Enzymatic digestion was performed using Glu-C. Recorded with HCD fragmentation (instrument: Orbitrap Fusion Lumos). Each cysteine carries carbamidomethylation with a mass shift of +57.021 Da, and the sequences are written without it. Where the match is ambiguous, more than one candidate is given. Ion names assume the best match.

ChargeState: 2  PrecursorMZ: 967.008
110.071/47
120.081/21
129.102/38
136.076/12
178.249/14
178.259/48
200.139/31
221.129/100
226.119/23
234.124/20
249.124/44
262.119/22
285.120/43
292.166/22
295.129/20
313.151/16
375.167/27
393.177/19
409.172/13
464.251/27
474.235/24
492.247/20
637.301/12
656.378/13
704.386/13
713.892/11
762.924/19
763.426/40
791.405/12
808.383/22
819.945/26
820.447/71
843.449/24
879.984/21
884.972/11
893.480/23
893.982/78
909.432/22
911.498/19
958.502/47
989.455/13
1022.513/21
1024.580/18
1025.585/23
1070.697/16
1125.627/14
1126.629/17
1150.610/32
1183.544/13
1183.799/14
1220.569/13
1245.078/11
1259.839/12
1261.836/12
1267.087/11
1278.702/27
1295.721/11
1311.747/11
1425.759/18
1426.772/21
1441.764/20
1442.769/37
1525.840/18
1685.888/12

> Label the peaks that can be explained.
y2 +FE 295.129, y3 +N 409.172, y7 808.383, y8 +T 909.432, y9 +L 1022.513, y10 +K 1150.610, y11 +K 1278.702, y12 +Y 1441.764, b2 +TF 249.124, b4 +SG 393.177, b5 +V 492.247, b8 +YKK 911.498, b9 +L 1024.580, b10 +T 1125.627, b14++ 762.924, b15++ +N 819.945, b16++ +F 893.480, b4-H2O 375.167, b5-H2O 474.235, b6-H2O 637.301, b13-H2O++ 704.386, b16-NH3++ 884.972, a2 221.129, a5 464.251, parent-NH3++ 958.502, int. NF-CO 234.124, int. NF 262.119, int. YK 292.166, imm F 120.081, imm Y 136.076, b9 iso1 1025.585, b10 iso1 1126.629

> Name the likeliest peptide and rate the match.
TFSGVYKKLTGKDVNFE
How sure: firm

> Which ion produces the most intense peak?
The peak at m/z 221.129 comes from a2, that is, the first 2 residues (TF), charge 1+, minus CO.

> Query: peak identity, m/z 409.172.
At m/z 409.172: y3, corresponding to the last 3 residues (NFE), charge 1+.

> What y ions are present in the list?
y2, y3, y7, y8, y9, y10, y11 and y12.

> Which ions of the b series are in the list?
b2, b4, b5, b8, b9, b10, b14, b15 and b16.